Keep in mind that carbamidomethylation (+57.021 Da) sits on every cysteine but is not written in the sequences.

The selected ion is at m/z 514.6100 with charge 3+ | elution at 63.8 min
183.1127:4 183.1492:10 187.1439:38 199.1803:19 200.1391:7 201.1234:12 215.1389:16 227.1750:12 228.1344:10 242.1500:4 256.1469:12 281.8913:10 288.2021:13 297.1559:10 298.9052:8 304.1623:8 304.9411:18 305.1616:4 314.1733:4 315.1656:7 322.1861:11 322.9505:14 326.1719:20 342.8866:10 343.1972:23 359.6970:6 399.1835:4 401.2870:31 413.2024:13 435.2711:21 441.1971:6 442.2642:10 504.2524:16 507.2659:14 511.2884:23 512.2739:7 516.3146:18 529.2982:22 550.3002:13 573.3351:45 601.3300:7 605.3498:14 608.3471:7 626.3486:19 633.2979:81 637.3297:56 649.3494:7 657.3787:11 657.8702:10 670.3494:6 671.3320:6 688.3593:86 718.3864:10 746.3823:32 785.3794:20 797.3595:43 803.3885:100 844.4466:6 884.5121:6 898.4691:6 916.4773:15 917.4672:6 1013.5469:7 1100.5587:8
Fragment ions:
187.1439  a2
199.1803  int(LI-CO)
200.1391  int(QV-CO)
215.1389  b2
227.1750  int(LI)
228.1344  int(QV)
242.1500  int(LQ)
288.2021  y2
297.1559  int(QVS-H2O)
315.1656  int(QVS)
326.1719  b3-NH3
343.1972  b3
401.2870  y3
413.2024  int(SPLD)
441.1971  int(PLDN[Deamidated])
442.2642  b4
507.2659  y9++
511.2884  b5-H2O
512.2739  b5-NH3
516.3146  y4
529.2982  b5
573.3351  y5
626.3486  b6
670.3494  y6-H2O
671.3320  y6-NH3
688.3593  y6
785.3794  y7-H2O
803.3885  y7
898.4691  y8-H2O
916.4773  y8
1100.5587  y10
Peptide candidates:
1. TLQVSPLDN[Deamidated]GDLIR, 99%
PTMs: deamidation on N9; Precursor error: -1.0 ppm; Matched intensity: 57%; Bonds covered: 11 of 13; Source protein: Tyrosine-protein phosphatase non-receptor type 6 (PTPN6, P29350); Order not shown by the fragments: T1-L2, I13-R14

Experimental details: The sample material stems from Homo sapiens. Cleavage enzyme: trypsin. MS2 fragmentation method: HCD.